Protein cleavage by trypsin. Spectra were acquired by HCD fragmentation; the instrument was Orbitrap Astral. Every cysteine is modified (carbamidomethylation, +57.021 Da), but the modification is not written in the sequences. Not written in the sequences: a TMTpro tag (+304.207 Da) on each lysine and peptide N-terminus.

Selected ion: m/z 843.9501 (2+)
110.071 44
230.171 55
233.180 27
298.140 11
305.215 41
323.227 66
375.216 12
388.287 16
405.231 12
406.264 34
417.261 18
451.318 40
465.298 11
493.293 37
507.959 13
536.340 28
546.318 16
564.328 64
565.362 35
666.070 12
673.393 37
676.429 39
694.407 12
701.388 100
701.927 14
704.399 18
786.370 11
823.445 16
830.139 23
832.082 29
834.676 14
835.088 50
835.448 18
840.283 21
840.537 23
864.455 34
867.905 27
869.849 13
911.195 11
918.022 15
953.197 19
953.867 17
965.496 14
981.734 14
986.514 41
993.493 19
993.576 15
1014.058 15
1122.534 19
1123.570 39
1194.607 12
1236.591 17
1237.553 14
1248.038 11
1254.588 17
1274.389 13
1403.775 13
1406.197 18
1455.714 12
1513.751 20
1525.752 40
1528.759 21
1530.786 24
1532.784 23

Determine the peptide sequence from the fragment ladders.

Given a precursor m/z of 843.9501 and a charge of 2+, the neutral mass equals 1685.886 Da.

y ladder (C-terminus first), start = water + proton (19.018):
y1 451.318: +432.300 = K(+304.21)
y2 565.362: +114.044 = N
y3 694.407: +129.045 = E
y4 823.445: +129.038 = E
y5 986.514: +163.069 = Y
y6 1123.570: +137.056 = H
y7 1194.607: +71.037 = A
Remainder from the last y ion to MH+: 492.29 = perhaps G + M, or S + T, after taking off the terminal +304.21 (order unknown)

The b ions, taken from the N-terminus, build up from a proton (1.007):
b1 406.264: +405.257 = T with the terminal +304.21
b2 493.293: +87.029 = S
b3 564.328: +71.035 = A
b4 701.388: +137.060 = H
b5 864.455: +163.067 = Y
b6 993.493: +129.038 = E
b7 1122.534: +129.041 = E
b8 1236.591: +114.057 = N
MH+ less water exceeds the last b ion by 432.29, corresponding to K(+304.21)

Match = TSAHYEENK, mass (calc.) = 1685.887 Da.

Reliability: 99%
Annotated peaks:
| m/z | ion |
|---|---|
| 110.071 | H immonium |
| 305.215 | cleaved tag |
| 406.264 | b1 |
| 451.318 | y1 |
| 465.298 | a2 |
| 493.293 | b2 |
| 536.340 | a3 |
| 546.318 | b3-H2O |
| 564.328 | b3 |
| 565.362 | y2 |
| 673.393 | a4 |
| 694.407 | y3 |
| 701.388 | b4 |
| 823.445 | y4 |
| 864.455 | b5 |
| 965.496 | a6 |
| 986.514 | y5 |
| 993.493 | b6 |
| 1122.534 | b7 |
| 1123.570 | y6 |
| 1194.607 | y7 |
| 1236.591 | b8 |